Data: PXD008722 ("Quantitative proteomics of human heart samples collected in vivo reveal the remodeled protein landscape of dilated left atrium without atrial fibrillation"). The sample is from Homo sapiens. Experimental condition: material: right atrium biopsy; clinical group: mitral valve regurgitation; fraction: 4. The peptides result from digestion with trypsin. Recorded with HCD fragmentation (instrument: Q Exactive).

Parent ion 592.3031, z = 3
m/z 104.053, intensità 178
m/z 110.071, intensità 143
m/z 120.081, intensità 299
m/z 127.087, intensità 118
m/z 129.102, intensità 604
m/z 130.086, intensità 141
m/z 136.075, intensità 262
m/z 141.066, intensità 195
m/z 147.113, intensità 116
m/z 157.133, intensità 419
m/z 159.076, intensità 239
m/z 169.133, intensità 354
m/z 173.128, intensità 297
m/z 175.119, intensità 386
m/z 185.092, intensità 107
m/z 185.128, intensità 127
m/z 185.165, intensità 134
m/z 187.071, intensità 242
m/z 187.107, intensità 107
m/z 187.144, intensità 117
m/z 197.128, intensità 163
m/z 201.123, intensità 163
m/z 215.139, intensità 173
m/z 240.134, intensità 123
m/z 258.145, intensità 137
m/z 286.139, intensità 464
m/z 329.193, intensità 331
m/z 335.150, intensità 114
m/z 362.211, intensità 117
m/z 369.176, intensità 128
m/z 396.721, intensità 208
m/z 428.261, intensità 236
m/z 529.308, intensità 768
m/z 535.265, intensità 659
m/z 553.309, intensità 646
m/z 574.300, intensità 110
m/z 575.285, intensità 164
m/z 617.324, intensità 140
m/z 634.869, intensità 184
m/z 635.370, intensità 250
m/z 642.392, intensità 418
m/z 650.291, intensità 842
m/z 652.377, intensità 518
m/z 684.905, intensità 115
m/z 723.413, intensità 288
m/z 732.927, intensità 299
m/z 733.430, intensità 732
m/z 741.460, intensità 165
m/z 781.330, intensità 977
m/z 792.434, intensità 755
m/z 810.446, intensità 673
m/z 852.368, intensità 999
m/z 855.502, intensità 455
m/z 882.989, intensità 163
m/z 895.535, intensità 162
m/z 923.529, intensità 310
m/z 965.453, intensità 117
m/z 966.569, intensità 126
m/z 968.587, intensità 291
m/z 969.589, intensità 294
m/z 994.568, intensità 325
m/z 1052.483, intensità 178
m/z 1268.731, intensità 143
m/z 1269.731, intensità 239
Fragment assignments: {"imm M": 104.053, "b2-NH3^2": 127.087, "internal-AS-H2O": 141.066, "internal-LA-CO": 157.133, "internal-AS": 159.076, "internal-SL-CO": 173.128, "y1": 175.119, "internal-LA": 185.128, "internal-SL": 201.123, "internal-VAS-H2O": 240.134, "internal-VAS": 258.145, "y2": 335.150, "b7^2": 362.211, "b8-H2O^2": 396.721, "y4": 535.265, "b5": 553.309, "y5": 650.291, "b6": 652.377, "b7": 723.413, "y6": 781.330, "b8-H2O": 792.434, "b8": 810.446, "y7": 852.368, "a9": 895.535, "b9": 923.529, "y8": 965.453, "a10": 966.569, "b10": 994.568, "y9": 1052.483}
Interpretation: RLGPEVASLAMDSLC[Carbamidomethyl]R
Estimated confidence: 99%
Molecular formula: C73H127N23O24S2
Calculated mass: 1773.8866 Da
Cleavages seen: 10 of 15
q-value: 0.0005
Protein's organism: Homo sapiens
Order not shown by the fragments: R1-E5, S13-L14